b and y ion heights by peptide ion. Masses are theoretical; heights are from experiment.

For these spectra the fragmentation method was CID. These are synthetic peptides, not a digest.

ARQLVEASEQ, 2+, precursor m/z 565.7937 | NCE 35
228.146, 0.034 = b2
276.119, 0.118 = y2
349.203, 0.001 = b6^2
356.204, 0.034 = b3
363.151, 0.389 = y3
384.722, 0.018 = b7^2
428.238, 0.028 = b8^2
434.188, 0.400 = y4
469.288, 0.379 = b4
492.759, 0.125 = b9^2
530.275, 0.002 = y9^2
568.357, 0.006 = b5
662.299, 0.148 = y6
697.399, 0.601 = b6
768.436, 0.804 = b7
775.383, 0.021 = y7
855.468, 0.424 = b8
903.442, 0.059 = y8
984.511, 1.000 = b9

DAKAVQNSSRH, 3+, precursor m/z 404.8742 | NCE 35
156.077, 0.467 = y1
158.087, 0.025 = b3^2
187.071, 0.290 = b2
200.109, 0.108 = y3^2
243.625, 0.222 = y4^2
300.646, 0.224 = y5^2
307.169, 0.442 = b6^2
312.178, 0.148 = y2
315.166, 0.073 = b3
364.190, 0.240 = b7^2
364.675, 0.308 = y6^2
386.203, 0.827 = b4
399.210, 0.155 = y3
407.706, 0.059 = b8^2
414.210, 0.166 = y7^2
449.728, 0.687 = y8^2
485.272, 0.735 = b5
486.242, 1.000 = y4
513.776, 0.833 = y9^2
529.273, 0.415 = b10^2
549.294, 0.137 = y10^2
600.285, 0.921 = y5
613.330, 0.310 = b6
727.373, 0.104 = b7
728.343, 0.075 = y6
814.405, 0.009 = b8
827.412, 0.006 = y7
898.449, 0.006 = y8
901.437, 0.002 = b9
1026.544, 0.001 = y9

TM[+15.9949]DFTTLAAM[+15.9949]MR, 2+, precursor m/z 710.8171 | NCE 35
249.090, 0.078 = b2
306.159, 0.055 = y2
364.117, 0.185 = b3
405.204, 0.073 = y7^2
453.195, 0.381 = y3
511.186, 0.307 = b4
524.232, 0.722 = y4
529.262, 0.066 = y9^2
586.776, 0.143 = y10^2
595.269, 1.000 = y5
612.233, 0.306 = b5
660.293, 0.407 = y11^2
809.401, 0.554 = y7
826.365, 0.192 = b7
897.402, 0.280 = b8
910.448, 0.379 = y8
968.439, 0.139 = b9
1057.517, 0.176 = y9
1115.475, 0.069 = b10
1172.544, 0.342 = y10
1246.515, 0.106 = b11
1319.579, 0.006 = y11

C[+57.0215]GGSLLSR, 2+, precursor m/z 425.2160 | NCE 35
175.119, 0.125 = y1
218.059, 0.286 = b2
262.151, 0.764 = y2
275.081, 0.334 = b3
288.179, 0.007 = y5^2
345.201, 0.187 = y7^2
362.113, 0.214 = b4
375.235, 1.000 = y3
475.197, 0.128 = b5
488.319, 0.616 = y4
575.351, 0.398 = y5
588.281, 0.128 = b6
632.373, 0.887 = y6
675.313, 0.031 = b7
689.394, 0.258 = y7

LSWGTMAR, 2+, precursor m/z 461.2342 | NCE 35
175.119, 0.037 = y1
201.123, 0.322 = b2
246.156, 0.050 = y2
268.136, 0.002 = y5^2
361.176, 0.929 = y6^2
377.197, 0.097 = y3
387.203, 0.070 = b3
404.692, 0.097 = y7^2
444.224, 0.089 = b4
478.244, 0.169 = y4
535.266, 0.592 = y5
545.272, 0.027 = b5
676.312, 0.023 = b6
721.345, 1.000 = y6
747.349, 0.024 = b7
808.377, 0.147 = y7

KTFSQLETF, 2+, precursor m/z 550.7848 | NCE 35
166.086, 0.245 = y1
230.150, 0.272 = b2
267.134, 0.654 = y2
353.200, 0.014 = b6^2
377.218, 0.396 = b3
396.177, 0.389 = y3
417.721, 0.050 = b7^2
464.250, 0.075 = b4
468.245, 0.603 = b8^2
509.261, 0.219 = y4
592.309, 0.261 = b5
637.319, 0.071 = y5
705.393, 0.337 = b6
724.351, 0.147 = y6
834.436, 1.000 = b7
871.420, 0.051 = y7
935.483, 0.828 = b8
972.467, 0.030 = y8

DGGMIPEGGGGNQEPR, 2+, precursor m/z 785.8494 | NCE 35
230.077, 0.020 = b3
272.172, 0.019 = y2
361.118, 0.119 = b4
401.214, 0.022 = y3
474.202, 0.192 = b5
529.273, 0.002 = y4
549.252, 0.169 = y11^2
571.254, 0.019 = b6
605.794, 0.048 = y12^2
643.316, 0.009 = y5
671.314, 0.029 = y13^2
699.825, 0.022 = y14^2
700.297, 0.022 = b7
700.337, 0.002 = y6
728.336, 0.034 = y15^2
757.319, 0.031 = b8
757.359, 0.031 = y7
814.340, 0.034 = b9
814.380, 0.034 = y8
871.361, 0.056 = b10
871.402, 0.056 = y9
928.383, 0.006 = b11
1097.497, 1.000 = y11
1170.484, 0.027 = b13
1210.581, 0.023 = y12
1299.527, 0.028 = b14
1396.580, 0.004 = b15

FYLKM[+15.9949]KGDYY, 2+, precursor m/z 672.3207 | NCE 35
311.139, 0.964 = b2
323.148, 0.010 = y5^2
345.145, 0.446 = y2
414.228, 0.010 = b6^2
424.223, 0.215 = b3
442.739, 0.033 = b7^2
460.713, 0.069 = y7^2
500.252, 0.274 = b8^2
517.193, 0.923 = y4
517.255, 0.923 = y8^2
552.318, 0.088 = b4
581.784, 1.000 = b9^2
598.786, 0.424 = y9^2
645.288, 0.204 = y5
699.353, 0.078 = b5
792.323, 0.493 = y6
827.448, 0.179 = b6
884.470, 0.075 = b7
920.418, 0.613 = y7
999.497, 0.580 = b8
1033.502, 0.588 = y8
1162.560, 0.057 = b9
1196.566, 0.004 = y9

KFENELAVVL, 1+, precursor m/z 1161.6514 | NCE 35
330.239, 0.001 = y3
405.213, 0.008 = b3
514.360, 0.001 = y5
519.256, 0.013 = b4
643.403, 0.002 = y6
648.299, 0.034 = b5
757.445, 0.006 = y7
761.383, 0.103 = b6
832.420, 0.178 = b7
886.488, 0.030 = y8
931.488, 0.773 = b8
1030.557, 1.000 = b9
1033.556, 0.003 = y9

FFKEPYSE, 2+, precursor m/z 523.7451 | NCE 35
148.060, 0.011 = y1
235.092, 0.187 = y2
295.144, 0.209 = b2
325.171, 0.002 = b5^2
398.156, 0.025 = y3
406.703, 0.010 = b6^2
423.239, 0.048 = b3
450.211, 0.124 = y7^2
450.219, 0.124 = b7^2
495.209, 0.140 = y4
552.282, 0.123 = b4
624.251, 0.095 = y5
649.334, 0.016 = b5
752.346, 1.000 = y6
812.398, 0.341 = b6
899.415, 0.300 = y7
899.430, 0.300 = b7